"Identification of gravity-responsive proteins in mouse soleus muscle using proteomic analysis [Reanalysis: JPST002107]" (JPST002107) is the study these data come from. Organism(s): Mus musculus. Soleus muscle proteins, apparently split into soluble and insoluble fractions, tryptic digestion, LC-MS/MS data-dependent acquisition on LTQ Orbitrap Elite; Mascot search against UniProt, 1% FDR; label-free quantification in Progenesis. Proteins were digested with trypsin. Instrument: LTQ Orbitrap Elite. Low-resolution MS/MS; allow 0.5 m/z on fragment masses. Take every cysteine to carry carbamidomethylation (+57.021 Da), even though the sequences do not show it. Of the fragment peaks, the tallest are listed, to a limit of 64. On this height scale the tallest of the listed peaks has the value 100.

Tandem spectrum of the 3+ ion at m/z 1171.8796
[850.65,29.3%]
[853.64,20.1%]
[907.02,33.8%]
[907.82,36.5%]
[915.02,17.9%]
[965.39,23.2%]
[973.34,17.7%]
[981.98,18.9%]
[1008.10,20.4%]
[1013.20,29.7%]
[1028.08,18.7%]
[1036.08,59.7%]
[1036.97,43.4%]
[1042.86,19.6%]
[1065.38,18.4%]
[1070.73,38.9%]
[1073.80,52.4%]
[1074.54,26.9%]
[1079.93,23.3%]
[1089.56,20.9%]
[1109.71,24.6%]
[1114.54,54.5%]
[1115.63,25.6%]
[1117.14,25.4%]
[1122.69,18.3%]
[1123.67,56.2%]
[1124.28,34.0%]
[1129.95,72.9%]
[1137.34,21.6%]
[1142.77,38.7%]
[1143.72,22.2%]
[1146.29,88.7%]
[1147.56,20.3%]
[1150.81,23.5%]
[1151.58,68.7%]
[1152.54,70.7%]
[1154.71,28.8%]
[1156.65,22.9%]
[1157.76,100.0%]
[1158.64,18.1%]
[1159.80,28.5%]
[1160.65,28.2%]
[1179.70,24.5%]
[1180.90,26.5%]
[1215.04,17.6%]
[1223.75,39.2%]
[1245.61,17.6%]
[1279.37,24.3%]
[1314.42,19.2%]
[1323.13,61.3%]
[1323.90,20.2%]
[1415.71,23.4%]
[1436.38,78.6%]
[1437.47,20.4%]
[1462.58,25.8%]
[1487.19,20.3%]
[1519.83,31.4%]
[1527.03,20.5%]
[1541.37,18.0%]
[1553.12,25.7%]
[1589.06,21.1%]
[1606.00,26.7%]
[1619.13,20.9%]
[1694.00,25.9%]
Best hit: FRCPETLFQPSFIGMESAGIHETTYNSIMK plus a sodium ion in place of a proton (+21.982 Da), site not determined
Confidence: unlikely, 30%
Assigned peaks: 981.98: b16++, 1089.56: b19++, 1146.29: b20++, 1215.04: b21++, 1223.75: y10, 1279.37: b22++, 1606.00: y28++, 1619.13: b28++